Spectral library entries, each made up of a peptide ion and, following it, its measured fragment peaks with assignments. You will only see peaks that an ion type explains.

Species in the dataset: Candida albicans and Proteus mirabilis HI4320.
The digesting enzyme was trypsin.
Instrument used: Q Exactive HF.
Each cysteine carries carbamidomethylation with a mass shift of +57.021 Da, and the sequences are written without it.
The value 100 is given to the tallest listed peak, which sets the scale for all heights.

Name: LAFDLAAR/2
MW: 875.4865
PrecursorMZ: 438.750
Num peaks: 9
120.081 100 imm F
157.134 26 a2+
175.119 51 y1+
185.129 19 b2+
317.194 18 y3+
430.278 41 y4+
545.305 35 y5+
692.371 37 y6+
763.413 25 y7+
How sure: 99%

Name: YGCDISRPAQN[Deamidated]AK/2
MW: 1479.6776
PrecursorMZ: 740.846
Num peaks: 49
129.102 57 y1-H2O+
130.086 39 y1-NH3+
133.043 30 imm C(cam)
136.076 87 imm Y
147.113 49 y1+
159.077 16 internal N[Deamidated]A-CO
187.071 11 internal N[Deamidated]A
193.097 9 a2+
200.139 12 y2-H2O+
201.124 10 y2-NH3+
218.060 6 internal GC
218.150 100 y2+
221.092 17 b2+
276.065 20 internal CD
297.155 9 internal PAQ
315.167 5 y6++
333.086 18 internal GCD
333.176 30 y3+
353.128 4 a3+
357.225 3 internal ISR
381.123 18 b3+
389.148 4 internal CDI
412.182 13 internal PAQN[Deamidated]
443.226 5 y4-H2O+
444.203 5 y4-NH3+
461.235 4 y4+
472.254 4 internal DISR
483.221 3 internal PAQN[Deamidated]A
496.149 21 b4+
629.327 18 y6+
632.278 3 b11++
659.313 4 y12++
768.400 21 y7-NH3+
785.426 6 y7+
824.371 6 a7+
835.342 4 b7-NH3+
852.368 16 b7+
854.442 4 y8-H2O+
855.440 5 y8-NH3+
872.461 26 y8+
985.554 12 y9+
992.469 6 a9+
1020.449 7 b9+
1120.519 11 a10+
1148.519 10 b10+
1260.605 6 y11+
1263.544 45 b11+
1317.626 11 y12+
1334.576 6 b12+
How sure: 99%

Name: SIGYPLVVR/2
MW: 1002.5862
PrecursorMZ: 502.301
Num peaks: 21
136.076 25 imm Y
158.093 5 y1-NH3+
173.128 100 a2+
175.119 19 y1+
183.149 10 internal PL-CO
199.145 4 internal VV
201.123 22 b2+
211.144 18 internal PL
257.163 2 y2-NH3+
258.145 14 b3+
274.188 3 y2+
310.213 12 internal PLV
318.145 4 internal GYP
356.230 3 y3-NH3+
373.256 4 y3+
409.281 4 internal PLVV
486.344 3 y4+
566.368 7 y5-NH3+
583.393 43 y5+
746.460 3 y6+
803.477 41 y7+
How sure: 99%

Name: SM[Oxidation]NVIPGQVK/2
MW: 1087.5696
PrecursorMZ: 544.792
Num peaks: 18
129.103 46 y1-H2O+
130.086 31 y1-NH3+
147.113 30 y1+
171.077 23 b2-CH4SO+
235.075 50 b2+
246.181 12 y2+
283.140 61 internal PGQ
285.121 13 b3-CH4SO+
327.204 9 internal NVI
349.117 24 b3+
356.231 10 y3-H2O+
357.213 6 y3-NH3+
361.154 7 internal M[Oxidation]NV
382.208 29 internal PGQV
420.190 9 a4+
448.186 6 b4+
528.315 100 y5+
641.394 23 y6+
How sure: 99%